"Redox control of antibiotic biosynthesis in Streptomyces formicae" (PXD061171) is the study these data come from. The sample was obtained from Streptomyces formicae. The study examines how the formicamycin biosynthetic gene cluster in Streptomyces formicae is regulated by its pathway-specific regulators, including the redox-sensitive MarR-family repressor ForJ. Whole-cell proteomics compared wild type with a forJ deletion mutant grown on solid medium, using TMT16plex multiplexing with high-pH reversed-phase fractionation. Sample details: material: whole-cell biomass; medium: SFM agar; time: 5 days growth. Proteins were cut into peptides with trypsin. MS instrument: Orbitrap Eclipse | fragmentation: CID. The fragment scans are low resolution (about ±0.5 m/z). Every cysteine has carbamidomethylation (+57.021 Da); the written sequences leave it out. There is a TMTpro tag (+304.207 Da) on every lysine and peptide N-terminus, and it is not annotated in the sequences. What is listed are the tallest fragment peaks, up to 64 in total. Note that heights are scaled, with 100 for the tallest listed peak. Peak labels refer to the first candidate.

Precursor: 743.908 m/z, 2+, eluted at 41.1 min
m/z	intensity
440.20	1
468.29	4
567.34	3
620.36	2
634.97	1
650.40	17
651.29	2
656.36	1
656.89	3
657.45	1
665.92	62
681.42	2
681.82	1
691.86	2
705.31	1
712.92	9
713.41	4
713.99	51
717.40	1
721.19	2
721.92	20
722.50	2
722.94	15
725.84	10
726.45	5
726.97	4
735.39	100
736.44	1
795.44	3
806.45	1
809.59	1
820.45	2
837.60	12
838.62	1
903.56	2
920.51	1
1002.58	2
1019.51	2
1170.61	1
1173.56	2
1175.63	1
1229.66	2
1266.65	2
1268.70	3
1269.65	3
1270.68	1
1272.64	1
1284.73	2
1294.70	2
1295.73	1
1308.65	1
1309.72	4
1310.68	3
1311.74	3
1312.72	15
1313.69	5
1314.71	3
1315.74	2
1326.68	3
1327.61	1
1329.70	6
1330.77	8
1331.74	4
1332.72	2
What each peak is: 650.40 [y6], 468.29 [b1], 567.34 [b2], 681.42 [b3], 837.60 [b4], 1312.72 [b9], 656.89 [b9++], 1284.73 [a9], 735.39 [precursor-H2O++], 651.29 [y6 13C], 838.62 [b4 13C], 1313.69 [b9 13C]
Candidate: YVNRPGGYTR
Estimated probability: 0.99
Intensity explained: 38%
From protein: Large ribosomal subunit protein bL17 (rplQ, A0A291QDQ5)
Protein positions: 87-96